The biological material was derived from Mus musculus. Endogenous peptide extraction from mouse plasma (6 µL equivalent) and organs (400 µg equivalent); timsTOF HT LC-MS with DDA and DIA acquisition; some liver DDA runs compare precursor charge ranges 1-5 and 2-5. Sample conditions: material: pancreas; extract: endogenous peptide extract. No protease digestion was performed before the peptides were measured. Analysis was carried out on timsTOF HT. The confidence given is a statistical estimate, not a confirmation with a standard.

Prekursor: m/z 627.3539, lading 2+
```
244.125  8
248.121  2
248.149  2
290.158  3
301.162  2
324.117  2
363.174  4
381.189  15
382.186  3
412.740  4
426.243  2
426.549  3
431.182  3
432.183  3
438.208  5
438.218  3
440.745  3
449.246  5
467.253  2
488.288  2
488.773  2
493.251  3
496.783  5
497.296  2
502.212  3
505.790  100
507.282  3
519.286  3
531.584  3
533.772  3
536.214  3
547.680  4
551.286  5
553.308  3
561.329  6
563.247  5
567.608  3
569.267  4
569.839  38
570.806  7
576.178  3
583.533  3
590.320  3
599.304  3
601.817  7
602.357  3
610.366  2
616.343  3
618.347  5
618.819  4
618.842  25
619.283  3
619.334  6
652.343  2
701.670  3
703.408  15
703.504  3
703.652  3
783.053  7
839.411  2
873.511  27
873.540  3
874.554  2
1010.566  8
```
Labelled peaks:
- 602.357: y5
- 703.408: y6
- 873.511: y8
- 1010.566: y9
- 505.790: y9(2+)
- 569.839: y10(2+)
- 244.125: b2
- 381.189: b3
- 438.208: b4
- 551.286: b5
- 652.343: b6
- 496.783: y9-H2O(2+)
- 561.329: y10-NH3(2+)
- 363.174: b3-H2O
- 488.773: b9-NH3(2+)
- 618.347: precursor-H2O(2+)
- 618.842: precursor-NH3(2+)
Proposed sequence: DKHGLTGKREL
Confidence in the match: almost certain
PTMs: none
Elemental formula: C53H92N18O17
Mass error: +3.6 ppm
Protein match: Galanin peptides (Gal, P47212)
Residues: 56-66
Stretches of unproven order: G7-L11